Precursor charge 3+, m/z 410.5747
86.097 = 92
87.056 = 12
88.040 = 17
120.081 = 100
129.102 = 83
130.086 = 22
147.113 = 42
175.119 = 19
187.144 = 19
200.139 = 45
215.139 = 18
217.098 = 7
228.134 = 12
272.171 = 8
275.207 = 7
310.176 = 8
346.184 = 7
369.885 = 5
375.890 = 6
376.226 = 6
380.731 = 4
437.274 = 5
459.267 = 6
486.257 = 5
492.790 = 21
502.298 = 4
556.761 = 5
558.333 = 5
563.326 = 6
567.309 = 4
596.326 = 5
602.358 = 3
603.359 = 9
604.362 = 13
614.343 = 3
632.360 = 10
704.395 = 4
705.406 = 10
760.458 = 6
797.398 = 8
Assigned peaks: y1 = 147.11; y2 = 275.21; y5 = 632.36; y6 = 760.46; y6²⁺ = 380.73; y7²⁺ = 437.27; y9²⁺ = 558.33; b2 = 228.13; y1-H2O = 129.10; y1-NH3 = 130.09; y8-H2O²⁺ = 492.79; a1 = 87.06; a2 = 200.14; int. EIKD = 486.26; immonium L/I = 86.10; immonium D = 88.04
Best hit: NIEIKDELKK (very high, 99%)
Chemical formula: C54H96N14O18; Calculated monoisotopic mass: 1228.7027 Da; Explained intensity: 58%; Bonds covered: 7 of 9; From protein: UPF0461 protein C5orf24 homolog (Q80X32); Location: 71-80; Precursor neutral mass: 1228.702 Da; Order taken from the database: D6-L8

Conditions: Source species: Mus musculus. The sample: material: nuclear extract; extract: GFP-trap immunoprecipitate. Digested with trypsin. Note that the data were acquired on Q Exactive HF-X with HCD fragmentation.